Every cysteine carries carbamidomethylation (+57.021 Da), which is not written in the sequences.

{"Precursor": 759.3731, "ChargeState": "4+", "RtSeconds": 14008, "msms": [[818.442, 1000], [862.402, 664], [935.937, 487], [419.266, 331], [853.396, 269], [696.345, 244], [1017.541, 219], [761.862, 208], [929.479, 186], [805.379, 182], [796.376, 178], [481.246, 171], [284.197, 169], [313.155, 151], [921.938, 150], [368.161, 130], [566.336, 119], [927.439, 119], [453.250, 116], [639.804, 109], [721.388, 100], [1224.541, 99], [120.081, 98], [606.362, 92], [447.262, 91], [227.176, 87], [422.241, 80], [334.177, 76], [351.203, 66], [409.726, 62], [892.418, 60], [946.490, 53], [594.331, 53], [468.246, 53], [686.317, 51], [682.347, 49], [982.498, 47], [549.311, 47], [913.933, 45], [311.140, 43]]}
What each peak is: y3+ +FGK (351.203), y4+ +A (422.241), y6+ +AL (606.362), y7+ +D (721.388), y8+ +P (818.442), y8++ (409.726), y10+ +AQ (1017.541), b11++ (639.804), b12++ +L (696.345), b13++ +M (761.862), b14++ +S (805.379), b15++ +N (862.402), b16++ +F (935.937), y3-NH3+ (334.177), y9-NH3+ (929.479), b14-H2O++ (796.376), b15-H2O++ (853.396), internal PDALA (468.246), imm. F (120.081)
Candidate sequences: {"LKEEPVSNHDELMSNFFAQPDALAFGK": 0.99}
Modifications: none; Chemical formula: C136H204N34O43S; Calculated mass: 3033.4542 Da; Mass error: +3.0 ppm; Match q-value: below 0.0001; Observed mass: 3033.463 Da

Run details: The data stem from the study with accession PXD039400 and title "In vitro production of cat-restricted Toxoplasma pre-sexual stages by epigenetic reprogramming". The study covers Homo sapiens and Toxoplasma gondii RH. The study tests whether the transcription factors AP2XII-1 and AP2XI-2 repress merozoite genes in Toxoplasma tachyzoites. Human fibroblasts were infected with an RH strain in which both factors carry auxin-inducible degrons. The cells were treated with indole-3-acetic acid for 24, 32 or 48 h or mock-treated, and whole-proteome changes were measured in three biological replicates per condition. Sample details: strain: RH AP2XII-1 mAID / AP2XI-2 mAID; material: infected human foreskin fibroblast cells; genotype: AP2XII-1 and AP2XI-2 conditional double knockdown (auxin-inducible degron); treatment: indole-3-acetic acid (AP2 depletion); time: 48 h; medium: DMEM with 10% fetal bovine serum. Cleavage enzyme: trypsin. Instrument | Q Exactive HF.